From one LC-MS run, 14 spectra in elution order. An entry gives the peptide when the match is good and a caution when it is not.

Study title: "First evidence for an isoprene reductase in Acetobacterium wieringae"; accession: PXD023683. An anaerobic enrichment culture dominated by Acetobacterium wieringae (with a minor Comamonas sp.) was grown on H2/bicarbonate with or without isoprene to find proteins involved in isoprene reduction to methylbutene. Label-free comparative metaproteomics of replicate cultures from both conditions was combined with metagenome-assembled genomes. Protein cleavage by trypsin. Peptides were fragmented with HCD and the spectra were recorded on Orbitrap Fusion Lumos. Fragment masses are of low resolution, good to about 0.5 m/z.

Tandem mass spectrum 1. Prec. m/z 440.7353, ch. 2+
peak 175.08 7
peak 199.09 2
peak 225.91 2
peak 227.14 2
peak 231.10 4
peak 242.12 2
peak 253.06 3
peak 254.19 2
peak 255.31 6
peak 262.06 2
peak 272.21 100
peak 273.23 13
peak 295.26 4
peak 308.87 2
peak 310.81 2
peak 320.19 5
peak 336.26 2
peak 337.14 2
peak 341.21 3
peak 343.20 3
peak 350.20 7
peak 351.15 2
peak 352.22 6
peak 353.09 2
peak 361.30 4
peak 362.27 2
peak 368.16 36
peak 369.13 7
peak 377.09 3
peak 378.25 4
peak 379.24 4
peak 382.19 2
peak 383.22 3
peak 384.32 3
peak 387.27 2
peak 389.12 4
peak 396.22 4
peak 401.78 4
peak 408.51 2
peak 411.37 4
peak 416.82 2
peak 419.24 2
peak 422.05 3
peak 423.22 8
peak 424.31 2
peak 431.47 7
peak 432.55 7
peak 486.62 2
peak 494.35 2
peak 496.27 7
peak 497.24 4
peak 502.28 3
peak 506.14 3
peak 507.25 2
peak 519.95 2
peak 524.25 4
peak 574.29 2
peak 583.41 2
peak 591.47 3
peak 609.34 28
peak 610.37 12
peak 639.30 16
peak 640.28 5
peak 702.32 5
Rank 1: LKHDDPR
Confidence: 0.90
Mods: none
Precursor error: -0.2 ppm
Backbone bonds with an ion: 4 of 6
Order not fixed by the main ion series: L1-K2
Peaks accounted for: 175.08 -> y1 | 242.12 -> b2 | 272.21 -> y2 | 361.30 -> b3-H2O | 379.24 -> b3 | 502.28 -> y4 | 609.34 -> b5 | 610.37 -> b5 iso1 | 639.30 -> y5 | 640.28 -> y5 iso1

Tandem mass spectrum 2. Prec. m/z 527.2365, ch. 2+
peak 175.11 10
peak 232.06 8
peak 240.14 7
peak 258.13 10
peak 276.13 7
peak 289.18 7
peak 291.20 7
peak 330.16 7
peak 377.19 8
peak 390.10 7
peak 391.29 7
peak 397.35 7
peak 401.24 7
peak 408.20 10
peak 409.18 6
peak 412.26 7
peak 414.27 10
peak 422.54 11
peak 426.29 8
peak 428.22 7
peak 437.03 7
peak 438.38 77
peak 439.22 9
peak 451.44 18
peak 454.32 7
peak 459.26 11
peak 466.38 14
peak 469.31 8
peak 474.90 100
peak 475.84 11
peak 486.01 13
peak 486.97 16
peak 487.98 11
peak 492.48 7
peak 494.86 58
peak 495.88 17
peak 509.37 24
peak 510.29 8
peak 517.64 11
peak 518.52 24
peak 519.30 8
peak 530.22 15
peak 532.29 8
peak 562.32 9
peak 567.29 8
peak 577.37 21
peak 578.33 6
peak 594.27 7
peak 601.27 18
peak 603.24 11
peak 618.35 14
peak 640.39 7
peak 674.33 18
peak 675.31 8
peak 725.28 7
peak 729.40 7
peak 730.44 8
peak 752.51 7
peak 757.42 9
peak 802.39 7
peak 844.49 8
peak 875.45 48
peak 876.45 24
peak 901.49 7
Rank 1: unknown

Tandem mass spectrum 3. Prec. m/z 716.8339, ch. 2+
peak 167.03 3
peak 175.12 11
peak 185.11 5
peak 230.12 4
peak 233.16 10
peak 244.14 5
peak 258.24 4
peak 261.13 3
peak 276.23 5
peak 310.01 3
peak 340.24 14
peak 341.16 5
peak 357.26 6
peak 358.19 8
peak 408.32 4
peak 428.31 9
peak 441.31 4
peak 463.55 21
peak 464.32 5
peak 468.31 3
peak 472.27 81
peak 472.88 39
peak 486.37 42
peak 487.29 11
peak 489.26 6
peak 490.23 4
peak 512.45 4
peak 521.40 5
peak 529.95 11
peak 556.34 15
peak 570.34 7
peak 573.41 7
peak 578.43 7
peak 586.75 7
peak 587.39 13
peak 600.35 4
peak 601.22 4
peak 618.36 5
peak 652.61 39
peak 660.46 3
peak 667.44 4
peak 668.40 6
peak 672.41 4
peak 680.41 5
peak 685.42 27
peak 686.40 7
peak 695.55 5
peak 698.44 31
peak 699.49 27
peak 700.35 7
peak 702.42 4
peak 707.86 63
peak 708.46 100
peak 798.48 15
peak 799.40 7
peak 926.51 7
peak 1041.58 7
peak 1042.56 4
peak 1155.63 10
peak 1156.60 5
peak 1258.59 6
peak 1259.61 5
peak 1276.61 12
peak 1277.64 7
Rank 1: EMNDQIEQNRR
Confidence: 0.99
Mods: none
Precursor error: +0.5 ppm
Backbone bonds with an ion: 7 of 10
Order not fixed by the main ion series: D4-Q5, Q8-R10
Peaks accounted for: 175.12 -> y1 | 233.16 -> a2 | 261.13 -> b2 | 357.26 -> b3-H2O | 358.19 -> b3-NH3 | 408.32 -> y6 2+ | 428.31 -> y3-NH3 | 463.55 -> y7-H2O 2+ | 472.27 -> y7 2+ or b4-H2O | 529.95 -> y8 2+ | 556.34 -> y4-NH3 | 573.41 -> y4 | 586.75 -> y9 2+ | 600.35 -> b5-H2O | 601.22 -> b5-NH3 | 618.36 -> b5 | 652.61 -> y10 2+ | 685.42 -> y5-NH3 | 686.40 -> y5-NH3 iso1 | 702.42 -> y5 | 707.86 -> precursor-H2O 2+ | 798.48 -> y6-NH3 | 799.40 -> y6-NH3 iso1 | 926.51 -> y7-NH3 | 1041.58 -> y8-NH3 | 1042.56 -> y8-NH3 iso1 | 1155.63 -> y9-NH3 | 1156.60 -> y9-NH3 iso1 | 1258.59 -> b10 | 1259.61 -> b10 iso1

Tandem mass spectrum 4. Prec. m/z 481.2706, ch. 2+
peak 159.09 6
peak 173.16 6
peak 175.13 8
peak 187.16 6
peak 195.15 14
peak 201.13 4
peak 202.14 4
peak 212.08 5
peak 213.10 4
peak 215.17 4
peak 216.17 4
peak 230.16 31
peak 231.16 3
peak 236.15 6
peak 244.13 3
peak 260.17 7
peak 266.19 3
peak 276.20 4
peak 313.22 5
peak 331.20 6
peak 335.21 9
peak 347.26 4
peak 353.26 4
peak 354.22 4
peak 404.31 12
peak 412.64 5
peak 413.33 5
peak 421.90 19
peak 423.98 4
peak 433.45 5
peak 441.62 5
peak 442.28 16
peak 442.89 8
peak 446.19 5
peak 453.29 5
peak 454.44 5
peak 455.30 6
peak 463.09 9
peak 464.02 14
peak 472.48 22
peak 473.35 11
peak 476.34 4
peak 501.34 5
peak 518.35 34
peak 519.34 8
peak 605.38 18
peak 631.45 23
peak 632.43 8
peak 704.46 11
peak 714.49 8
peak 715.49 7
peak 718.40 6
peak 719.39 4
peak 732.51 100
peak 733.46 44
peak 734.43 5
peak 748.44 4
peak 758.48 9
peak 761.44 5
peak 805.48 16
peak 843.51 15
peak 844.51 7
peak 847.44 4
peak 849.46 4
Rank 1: TQTINGSLK
Confidence: 0.95
Mods: none
Precursor error: +2.7 ppm
Backbone bonds with an ion: 6 of 8
Order not fixed by the main ion series: T1-Q2, L8-K9
Peaks accounted for: 202.14 -> a2 | 212.08 -> b2-H2O | 230.16 -> b2 | 260.17 -> y2 | 313.22 -> b3-H2O | 331.20 -> b3 | 347.26 -> y3 | 404.31 -> y4 | 421.90 -> y8-H2O 2+ | 472.48 -> precursor-H2O 2+ | 501.34 -> y5-NH3 | 518.35 -> y5 | 519.34 -> y5 iso1 | 631.45 -> y6 | 632.43 -> y6 iso1 | 714.49 -> y7-H2O | 732.51 -> y7 | 733.46 -> y7 iso1 | 843.51 -> y8-NH3 | 844.51 -> y8-NH3 iso1

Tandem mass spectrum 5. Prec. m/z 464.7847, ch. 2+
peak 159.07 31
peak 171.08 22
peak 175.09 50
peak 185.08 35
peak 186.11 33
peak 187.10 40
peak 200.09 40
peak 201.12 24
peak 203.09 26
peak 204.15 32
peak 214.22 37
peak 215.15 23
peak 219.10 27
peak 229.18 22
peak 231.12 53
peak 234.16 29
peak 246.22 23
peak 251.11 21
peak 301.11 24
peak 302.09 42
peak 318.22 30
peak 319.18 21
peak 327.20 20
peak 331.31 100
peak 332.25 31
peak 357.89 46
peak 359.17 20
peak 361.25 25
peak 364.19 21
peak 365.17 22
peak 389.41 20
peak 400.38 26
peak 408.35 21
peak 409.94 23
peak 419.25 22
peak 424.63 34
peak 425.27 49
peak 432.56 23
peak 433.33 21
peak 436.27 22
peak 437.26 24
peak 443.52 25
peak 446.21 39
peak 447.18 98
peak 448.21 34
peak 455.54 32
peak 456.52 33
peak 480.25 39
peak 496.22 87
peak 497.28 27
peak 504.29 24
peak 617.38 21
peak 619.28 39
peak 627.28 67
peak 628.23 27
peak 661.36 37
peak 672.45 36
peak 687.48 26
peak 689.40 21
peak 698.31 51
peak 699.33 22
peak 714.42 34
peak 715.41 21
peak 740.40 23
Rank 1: no peptide assigned

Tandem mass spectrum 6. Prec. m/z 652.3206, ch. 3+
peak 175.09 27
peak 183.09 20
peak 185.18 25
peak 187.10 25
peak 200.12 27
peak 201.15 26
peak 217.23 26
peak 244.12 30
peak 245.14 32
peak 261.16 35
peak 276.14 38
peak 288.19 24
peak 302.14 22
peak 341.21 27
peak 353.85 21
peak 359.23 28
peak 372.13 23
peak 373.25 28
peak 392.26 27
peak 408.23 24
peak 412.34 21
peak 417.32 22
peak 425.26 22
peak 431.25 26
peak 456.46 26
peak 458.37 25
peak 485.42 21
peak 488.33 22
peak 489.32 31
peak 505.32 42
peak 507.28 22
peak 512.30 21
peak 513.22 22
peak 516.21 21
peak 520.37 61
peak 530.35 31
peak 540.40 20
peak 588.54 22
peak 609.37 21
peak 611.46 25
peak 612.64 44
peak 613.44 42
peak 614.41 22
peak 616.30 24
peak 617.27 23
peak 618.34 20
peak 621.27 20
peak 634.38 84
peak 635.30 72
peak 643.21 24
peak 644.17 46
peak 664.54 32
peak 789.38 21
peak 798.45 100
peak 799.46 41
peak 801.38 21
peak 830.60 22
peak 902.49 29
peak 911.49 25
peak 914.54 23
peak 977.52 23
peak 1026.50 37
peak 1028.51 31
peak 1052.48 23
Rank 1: AATGEVVTAEDLGGGDVHTR
Confidence: 0.90
Mods: none
Precursor error: +0.4 ppm
Backbone bonds with an ion: 8 of 19
Order not fixed by the main ion series: A1-T3, G4-V7, T8-E10, G13-D16, V17-H18
Peaks accounted for: 175.09 -> y1 | 244.12 -> b3 | 276.14 -> y2 | 456.46 -> y9 2+ or b10-H2O 2+ | 512.30 -> y4 | 664.54 -> y13 2+ | 798.45 -> y8 | 799.46 -> y8 iso1 | 911.49 -> y9 | 1026.50 -> y10

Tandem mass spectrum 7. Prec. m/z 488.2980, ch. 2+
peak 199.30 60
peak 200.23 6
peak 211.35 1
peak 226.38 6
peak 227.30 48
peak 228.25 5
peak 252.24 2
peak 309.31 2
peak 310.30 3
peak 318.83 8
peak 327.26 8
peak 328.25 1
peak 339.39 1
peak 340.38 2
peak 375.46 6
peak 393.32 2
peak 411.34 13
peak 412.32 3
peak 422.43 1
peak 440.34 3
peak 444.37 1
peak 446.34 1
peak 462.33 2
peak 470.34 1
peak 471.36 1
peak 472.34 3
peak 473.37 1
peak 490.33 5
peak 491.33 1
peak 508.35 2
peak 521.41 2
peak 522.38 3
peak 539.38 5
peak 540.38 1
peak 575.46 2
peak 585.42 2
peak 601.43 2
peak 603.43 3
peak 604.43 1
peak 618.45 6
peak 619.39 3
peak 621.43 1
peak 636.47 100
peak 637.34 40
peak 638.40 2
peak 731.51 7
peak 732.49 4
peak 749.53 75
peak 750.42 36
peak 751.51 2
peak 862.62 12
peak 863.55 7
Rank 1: IIIPQTYK
Confidence: 0.95
Mods: none
Precursor error: +1.4 ppm
Backbone bonds with an ion: 6 of 7
Order not fixed by the main ion series: Y7-K8
Peaks accounted for: 199.30 -> a2 | 227.30 -> b2 | 310.30 -> y2 | 318.83 -> y5 2+ | 375.46 -> y6 2+ | 411.34 -> y3 | 412.32 -> y3 iso1 | 521.41 -> y4-H2O | 522.38 -> y4-NH3 | 539.38 -> y4 | 540.38 -> y4 iso1 | 618.45 -> y5-H2O | 636.47 -> y5 | 637.34 -> y5 iso1 | 731.51 -> y6-H2O | 749.53 -> y6 | 750.42 -> y6 iso1 | 862.62 -> y7 | 863.55 -> y7 iso1

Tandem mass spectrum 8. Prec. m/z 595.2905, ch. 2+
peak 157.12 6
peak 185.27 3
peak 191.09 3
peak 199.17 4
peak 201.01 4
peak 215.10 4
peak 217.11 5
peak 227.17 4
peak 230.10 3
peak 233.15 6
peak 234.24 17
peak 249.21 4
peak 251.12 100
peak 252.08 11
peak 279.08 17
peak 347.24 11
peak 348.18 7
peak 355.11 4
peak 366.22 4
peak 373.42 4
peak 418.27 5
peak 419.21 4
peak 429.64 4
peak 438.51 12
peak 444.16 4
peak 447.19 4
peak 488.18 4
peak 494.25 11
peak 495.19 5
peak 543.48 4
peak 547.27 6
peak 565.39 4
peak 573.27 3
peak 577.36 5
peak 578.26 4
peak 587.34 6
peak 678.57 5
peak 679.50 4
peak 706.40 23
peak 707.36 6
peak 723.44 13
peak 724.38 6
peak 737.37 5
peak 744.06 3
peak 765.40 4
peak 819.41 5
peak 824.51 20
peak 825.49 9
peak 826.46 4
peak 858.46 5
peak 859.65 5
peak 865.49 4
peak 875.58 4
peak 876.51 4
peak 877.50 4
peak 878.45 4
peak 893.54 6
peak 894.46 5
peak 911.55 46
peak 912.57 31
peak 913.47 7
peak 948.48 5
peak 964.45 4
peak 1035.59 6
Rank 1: DYSTQTFLSK
Confidence: 0.90
Mods: none
Precursor error: +0.2 ppm
Backbone bonds with an ion: 6 of 9
Order not fixed by the main ion series: D1-Y2, Q5-T6, S9-K10
Peaks accounted for: 217.11 -> y2-NH3 | 234.24 -> y2 | 251.12 -> a2 | 279.08 -> b2 | 347.24 -> y3 | 366.22 -> b3 | 494.25 -> y4 | 706.40 -> y6-NH3 | 707.36 -> y6-NH3 iso1 | 723.44 -> y6 | 724.38 -> y6 iso1 | 824.51 -> y7 | 825.49 -> y7 iso1 | 893.54 -> y8-H2O | 911.55 -> y8 | 912.57 -> y8 iso1

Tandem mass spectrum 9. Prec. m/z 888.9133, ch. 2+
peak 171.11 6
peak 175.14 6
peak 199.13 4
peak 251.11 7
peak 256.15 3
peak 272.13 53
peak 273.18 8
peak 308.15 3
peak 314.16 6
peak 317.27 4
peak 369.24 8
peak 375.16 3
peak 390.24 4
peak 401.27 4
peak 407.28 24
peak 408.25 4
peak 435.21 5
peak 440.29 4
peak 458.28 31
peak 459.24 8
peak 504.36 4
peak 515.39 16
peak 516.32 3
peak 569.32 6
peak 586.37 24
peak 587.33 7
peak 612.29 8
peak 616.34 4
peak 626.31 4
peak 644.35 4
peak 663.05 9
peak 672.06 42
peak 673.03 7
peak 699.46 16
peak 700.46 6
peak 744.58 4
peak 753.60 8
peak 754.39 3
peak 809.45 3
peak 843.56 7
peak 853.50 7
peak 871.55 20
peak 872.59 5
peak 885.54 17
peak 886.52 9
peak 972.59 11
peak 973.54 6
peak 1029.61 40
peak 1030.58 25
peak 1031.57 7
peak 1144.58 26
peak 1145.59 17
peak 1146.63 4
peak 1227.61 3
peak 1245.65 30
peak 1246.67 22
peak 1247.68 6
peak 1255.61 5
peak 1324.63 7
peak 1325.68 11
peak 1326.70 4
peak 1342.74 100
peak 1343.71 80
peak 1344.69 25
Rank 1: no reliable match

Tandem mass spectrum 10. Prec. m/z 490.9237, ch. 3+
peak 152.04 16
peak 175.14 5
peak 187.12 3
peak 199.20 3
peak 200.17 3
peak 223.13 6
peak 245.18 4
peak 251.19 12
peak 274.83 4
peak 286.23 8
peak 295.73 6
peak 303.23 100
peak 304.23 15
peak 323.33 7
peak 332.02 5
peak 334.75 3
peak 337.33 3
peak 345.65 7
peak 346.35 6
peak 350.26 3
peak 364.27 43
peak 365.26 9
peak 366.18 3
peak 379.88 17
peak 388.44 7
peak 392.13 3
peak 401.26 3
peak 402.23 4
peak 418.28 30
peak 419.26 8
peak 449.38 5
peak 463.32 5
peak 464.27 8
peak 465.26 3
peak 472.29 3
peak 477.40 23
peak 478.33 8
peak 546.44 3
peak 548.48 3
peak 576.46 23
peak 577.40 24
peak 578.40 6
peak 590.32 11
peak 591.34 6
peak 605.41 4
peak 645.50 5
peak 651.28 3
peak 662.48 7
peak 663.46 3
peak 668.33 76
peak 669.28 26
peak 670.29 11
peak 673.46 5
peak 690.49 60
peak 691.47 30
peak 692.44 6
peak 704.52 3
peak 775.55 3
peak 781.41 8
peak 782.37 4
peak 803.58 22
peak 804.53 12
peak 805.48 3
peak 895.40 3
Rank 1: none found

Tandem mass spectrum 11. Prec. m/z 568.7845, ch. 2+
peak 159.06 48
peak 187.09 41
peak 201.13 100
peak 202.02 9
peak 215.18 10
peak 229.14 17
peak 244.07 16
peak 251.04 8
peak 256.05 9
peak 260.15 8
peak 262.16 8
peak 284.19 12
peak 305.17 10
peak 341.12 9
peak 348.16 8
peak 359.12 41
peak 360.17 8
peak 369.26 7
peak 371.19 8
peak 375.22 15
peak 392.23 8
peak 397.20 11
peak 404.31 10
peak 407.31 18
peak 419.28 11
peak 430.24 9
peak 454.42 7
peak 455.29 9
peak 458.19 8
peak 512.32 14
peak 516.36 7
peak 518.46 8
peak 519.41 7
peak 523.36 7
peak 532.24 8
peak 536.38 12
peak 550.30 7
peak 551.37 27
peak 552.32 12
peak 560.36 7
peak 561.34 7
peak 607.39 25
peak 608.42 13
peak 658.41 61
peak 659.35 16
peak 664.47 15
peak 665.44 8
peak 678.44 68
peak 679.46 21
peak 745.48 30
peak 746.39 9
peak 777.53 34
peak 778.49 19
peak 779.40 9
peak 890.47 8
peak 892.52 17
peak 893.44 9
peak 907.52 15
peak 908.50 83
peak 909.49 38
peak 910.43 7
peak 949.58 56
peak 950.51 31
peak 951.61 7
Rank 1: DIYSPWLDK
Confidence: 0.90
Mods: none
Precursor error: -0.5 ppm
Backbone bonds with an ion: 6 of 8
Order not fixed by the main ion series: D1-I2, D8-K9
Peaks accounted for: 159.06 -> imm(W) | 201.13 -> a2 | 229.14 -> b2 | 262.16 -> y2 | 375.22 -> y3 | 392.23 -> b3 | 561.34 -> y4 | 658.41 -> y5 | 659.35 -> y5 iso1 | 745.48 -> y6 | 746.39 -> y6 iso1 | 890.47 -> y7-H2O | 908.50 -> y7 | 909.49 -> y7 iso1

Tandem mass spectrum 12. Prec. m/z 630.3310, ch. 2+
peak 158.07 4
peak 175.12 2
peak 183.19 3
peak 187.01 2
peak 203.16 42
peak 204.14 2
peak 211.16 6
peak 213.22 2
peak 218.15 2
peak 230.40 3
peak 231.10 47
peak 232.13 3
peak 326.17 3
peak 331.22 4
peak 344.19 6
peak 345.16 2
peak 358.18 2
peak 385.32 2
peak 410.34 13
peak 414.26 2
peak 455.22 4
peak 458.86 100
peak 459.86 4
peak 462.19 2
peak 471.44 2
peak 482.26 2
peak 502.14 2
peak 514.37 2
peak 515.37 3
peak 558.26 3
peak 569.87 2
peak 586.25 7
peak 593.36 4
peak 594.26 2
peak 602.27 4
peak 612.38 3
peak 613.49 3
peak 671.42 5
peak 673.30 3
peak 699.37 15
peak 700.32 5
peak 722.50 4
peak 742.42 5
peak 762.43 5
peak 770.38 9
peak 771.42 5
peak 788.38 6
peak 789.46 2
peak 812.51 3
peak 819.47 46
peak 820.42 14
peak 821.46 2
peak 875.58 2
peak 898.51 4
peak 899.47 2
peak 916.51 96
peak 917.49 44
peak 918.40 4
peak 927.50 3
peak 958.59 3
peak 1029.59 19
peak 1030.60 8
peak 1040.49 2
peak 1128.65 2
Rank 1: MVLPPEMMLAK
Confidence: 0.99
Mods: none
Precursor error: -1.0 ppm
Backbone bonds with an ion: 8 of 10
Order not fixed by the main ion series: A10-K11
Peaks accounted for: 203.16 -> a2 | 218.15 -> y2 | 231.10 -> b2 | 326.17 -> b3-H2O | 331.22 -> y3 | 344.19 -> b3 | 410.34 -> y7 2+ | 458.86 -> y8 2+ | 515.37 -> y9 2+ | 593.36 -> y5 | 594.26 -> y5 iso1 | 722.50 -> y6 | 770.38 -> a7 | 819.47 -> y7 | 820.42 -> y7 iso1 | 898.51 -> y8-H2O | 916.51 -> y8 | 917.49 -> y8 iso1 | 1029.59 -> y9 | 1030.60 -> y9 iso1 | 1128.65 -> y10

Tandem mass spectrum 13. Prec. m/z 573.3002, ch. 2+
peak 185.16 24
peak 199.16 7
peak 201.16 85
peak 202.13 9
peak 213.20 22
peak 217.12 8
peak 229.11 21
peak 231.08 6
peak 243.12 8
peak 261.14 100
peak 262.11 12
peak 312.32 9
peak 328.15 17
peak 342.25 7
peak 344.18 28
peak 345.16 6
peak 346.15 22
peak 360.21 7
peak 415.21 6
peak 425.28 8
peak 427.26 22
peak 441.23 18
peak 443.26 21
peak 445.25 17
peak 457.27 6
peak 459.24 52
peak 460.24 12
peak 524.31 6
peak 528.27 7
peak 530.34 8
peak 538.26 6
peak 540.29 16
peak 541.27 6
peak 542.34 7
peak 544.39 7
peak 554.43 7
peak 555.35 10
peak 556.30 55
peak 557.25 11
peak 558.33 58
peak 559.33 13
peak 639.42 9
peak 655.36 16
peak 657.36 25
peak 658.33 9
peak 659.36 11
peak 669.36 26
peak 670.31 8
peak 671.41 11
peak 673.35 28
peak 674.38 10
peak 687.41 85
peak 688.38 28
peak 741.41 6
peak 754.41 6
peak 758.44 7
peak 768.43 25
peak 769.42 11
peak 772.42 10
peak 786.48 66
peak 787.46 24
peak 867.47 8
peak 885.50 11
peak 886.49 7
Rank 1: DIDTELVVIE
Confidence: 0.90
Mods: none
Precursor error: -0.4 ppm
Backbone bonds with an ion: 6 of 9
Order not fixed by the main ion series: D1-I2, E5-L6, I9-E10
Peaks accounted for: 201.16 -> a2 | 229.11 -> b2 | 243.12 -> y2-H2O | 261.14 -> y2 | 342.25 -> y3-H2O | 344.18 -> b3 | 360.21 -> y3 | 427.26 -> b4-H2O | 445.25 -> b4 | 459.24 -> y4 | 460.24 -> y4 iso1 | 554.43 -> y5-H2O | 556.30 -> b5-H2O | 557.25 -> b5-H2O iso1 | 659.36 -> a6 | 669.36 -> b6-H2O | 670.31 -> b6-H2O iso1 | 687.41 -> b6 | 688.38 -> b6 iso1 | 758.44 -> a7 | 768.43 -> b7-H2O | 769.42 -> b7-H2O iso1 | 786.48 -> b7 | 787.46 -> b7 iso1 | 867.47 -> b8-H2O | 885.50 -> b8 | 886.49 -> b8 iso1

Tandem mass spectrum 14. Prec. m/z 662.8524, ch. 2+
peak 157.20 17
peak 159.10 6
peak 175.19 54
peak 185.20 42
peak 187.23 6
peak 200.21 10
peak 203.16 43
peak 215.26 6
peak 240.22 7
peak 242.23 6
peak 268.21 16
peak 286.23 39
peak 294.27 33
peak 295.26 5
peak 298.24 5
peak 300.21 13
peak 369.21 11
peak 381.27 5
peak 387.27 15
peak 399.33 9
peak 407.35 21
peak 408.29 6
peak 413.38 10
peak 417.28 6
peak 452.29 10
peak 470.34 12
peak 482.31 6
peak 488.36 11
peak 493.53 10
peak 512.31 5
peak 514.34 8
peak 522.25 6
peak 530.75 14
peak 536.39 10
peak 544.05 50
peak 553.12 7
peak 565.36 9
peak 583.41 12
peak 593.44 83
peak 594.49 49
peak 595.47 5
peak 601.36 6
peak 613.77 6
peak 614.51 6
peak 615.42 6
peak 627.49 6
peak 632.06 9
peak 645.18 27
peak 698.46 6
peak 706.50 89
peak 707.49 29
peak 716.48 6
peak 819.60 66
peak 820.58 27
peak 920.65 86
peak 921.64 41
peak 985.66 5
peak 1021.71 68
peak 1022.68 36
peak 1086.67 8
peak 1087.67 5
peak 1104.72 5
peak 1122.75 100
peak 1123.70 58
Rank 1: HNFDIAPLLER
Confidence: 0.65
Peaks accounted for: 157.20 -> y1-H2O | 175.19 -> y1 | 381.27 -> b3-H2O | 399.33 -> b3 | 417.28 -> y3 | 512.31 -> y4-H2O | 514.34 -> b4 | 530.75 -> y4 | 1021.71 -> b9 | 1022.68 -> b9 iso1